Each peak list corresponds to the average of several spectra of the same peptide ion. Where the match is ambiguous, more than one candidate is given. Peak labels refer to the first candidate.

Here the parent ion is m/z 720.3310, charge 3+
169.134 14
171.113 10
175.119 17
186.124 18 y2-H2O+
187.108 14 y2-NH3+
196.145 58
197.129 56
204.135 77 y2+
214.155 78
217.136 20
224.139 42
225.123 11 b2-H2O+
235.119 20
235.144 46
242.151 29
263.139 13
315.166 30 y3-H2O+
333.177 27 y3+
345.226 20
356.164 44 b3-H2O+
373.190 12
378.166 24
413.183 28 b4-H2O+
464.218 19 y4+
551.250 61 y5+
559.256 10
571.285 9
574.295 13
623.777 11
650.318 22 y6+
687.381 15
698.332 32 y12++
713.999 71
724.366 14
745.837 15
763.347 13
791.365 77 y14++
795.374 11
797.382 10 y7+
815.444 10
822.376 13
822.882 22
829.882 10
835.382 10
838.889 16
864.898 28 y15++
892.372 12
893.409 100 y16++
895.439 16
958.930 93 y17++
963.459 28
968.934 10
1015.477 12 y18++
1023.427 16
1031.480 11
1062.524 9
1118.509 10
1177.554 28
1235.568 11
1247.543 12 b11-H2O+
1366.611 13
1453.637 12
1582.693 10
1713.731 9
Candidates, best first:
- Q(+0.98)LMGFGETRDEPFVSMEGK | 0.99
Formula: C93H143N23O32S2
Calculated monoisotopic mass: 2157.9711 Da
Backbone bonds with an ion: 12 of 18
Protein: Glutamate synthase [NADPH] small chain (gltD, P09832)
Order not fixed by the main ion series: G6-E7, T8-P12, G18-K19

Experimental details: The biological material was derived from Escherichia coli. Fragmentation type: HCD.